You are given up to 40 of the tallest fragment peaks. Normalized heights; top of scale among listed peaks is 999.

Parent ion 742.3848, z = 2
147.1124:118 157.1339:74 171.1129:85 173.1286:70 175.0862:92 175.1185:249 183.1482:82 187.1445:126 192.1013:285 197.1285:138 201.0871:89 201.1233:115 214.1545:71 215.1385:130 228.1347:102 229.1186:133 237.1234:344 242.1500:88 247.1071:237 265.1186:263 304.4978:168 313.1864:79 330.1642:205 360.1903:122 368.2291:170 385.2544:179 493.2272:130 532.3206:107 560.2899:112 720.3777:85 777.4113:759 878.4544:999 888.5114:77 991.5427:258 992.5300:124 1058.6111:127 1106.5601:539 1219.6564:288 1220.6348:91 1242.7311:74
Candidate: YTLDLTGGMFPLR (confidence 99%)
Theoretical neutral mass: 1482.7541 Da; Matched intensity: 74%; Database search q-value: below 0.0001; Species: Homo sapiens; Observed mass: 1482.755 Da; Order taken from the database: Y1-T2, G8-M9, P11-L12
Ion assignments: 175.1185 [y1]; 187.1445 [int. TL-CO]; 197.1285 [int. TL-H2O]; 201.1233 [int. LD-CO]; 215.1385 [int. TL]; 229.1186 [int. LD]; 237.1234 [a2]; 247.1071 [b2-H2O]; 265.1186 [b2]; 330.1642 [int. TLD]; 360.1903 [b3-H2O]; 368.2291 [y3-NH3]; 385.2544 [y3]; 493.2272 [b4]; 532.3206 [y4]; 720.3777 [y6]; 777.4113 [y7]; 878.4544 [y8]; 991.5427 [y9]; 1106.5601 [y10]; 1219.6564 [y11]

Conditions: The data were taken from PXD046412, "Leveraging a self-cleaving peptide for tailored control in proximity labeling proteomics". The sample is from Homo sapiens. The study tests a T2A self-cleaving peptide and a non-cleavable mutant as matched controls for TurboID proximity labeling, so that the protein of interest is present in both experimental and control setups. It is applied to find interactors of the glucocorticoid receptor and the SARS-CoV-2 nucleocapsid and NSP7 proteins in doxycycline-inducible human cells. Experimental condition: material: cells; extract: streptavidin pull-down of biotinylated proteins. Digested with trypsin. Run on Q Exactive HF. Multiply charged fragments may be listed at their singly charged m/z, since the data were charge-deconvoluted.